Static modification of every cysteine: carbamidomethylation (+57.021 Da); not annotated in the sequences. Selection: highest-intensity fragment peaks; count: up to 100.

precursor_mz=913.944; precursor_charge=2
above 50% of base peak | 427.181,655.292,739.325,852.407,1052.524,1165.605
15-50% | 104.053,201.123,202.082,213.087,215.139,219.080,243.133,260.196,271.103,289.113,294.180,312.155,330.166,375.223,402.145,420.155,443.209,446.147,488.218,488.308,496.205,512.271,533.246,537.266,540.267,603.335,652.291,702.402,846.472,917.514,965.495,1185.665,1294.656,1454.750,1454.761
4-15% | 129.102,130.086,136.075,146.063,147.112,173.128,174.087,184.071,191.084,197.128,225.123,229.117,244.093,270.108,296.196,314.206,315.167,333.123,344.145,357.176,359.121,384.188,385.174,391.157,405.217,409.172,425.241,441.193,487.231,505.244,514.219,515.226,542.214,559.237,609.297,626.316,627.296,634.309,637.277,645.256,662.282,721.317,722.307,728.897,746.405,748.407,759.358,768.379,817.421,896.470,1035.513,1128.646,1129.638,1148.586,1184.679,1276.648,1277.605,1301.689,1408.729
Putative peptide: MSNSLEISLISDNEFK
Reliability: near certain, 99%
Close rivals: none
Chemical formula: C78H127N19O29S
Theoretical neutral mass: 1825.8768 Da
Intensity explained: 47%
Bonds covered: 13 of 15
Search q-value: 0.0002
Observed mass: 1825.873 Da
Order taken from the database: M1-S2, N13-E14
Peak labels:
104.053 → immonium M
129.102 → y1-H2O
130.086 → y1-NH3
147.112 → y1
191.084 → a2
219.080 → b2
271.103 → int. SNS-H2O
289.113 → int. SNS
294.180 → y2
296.196 → int. ISL-H2O
312.155 → int. SLE-H2O
314.206 → int. ISL
315.167 → int. NSL
330.166 → int. SLE
333.123 → b3
359.121 → int. DNE
391.157 → int. NEF
402.145 → b4-H2O
405.217 → y3-H2O
420.155 → b4
505.244 → a5
515.226 → b5-H2O
533.246 → b5
537.266 → y4
645.256 → b6-NH3
652.291 → y5
662.282 → b6
721.317 → y6-H2O
722.307 → y6-NH3
739.325 → y6
852.407 → y7
965.495 → y8
1052.524 → y9
1148.586 → y10-NH3
1165.605 → y10
1276.648 → y11-H2O
1294.656 → y11

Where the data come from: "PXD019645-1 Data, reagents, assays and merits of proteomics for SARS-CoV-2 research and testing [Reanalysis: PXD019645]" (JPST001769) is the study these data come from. Proteolysis: trypsin. Mass spectrometer: Orbitrap Fusion Lumos.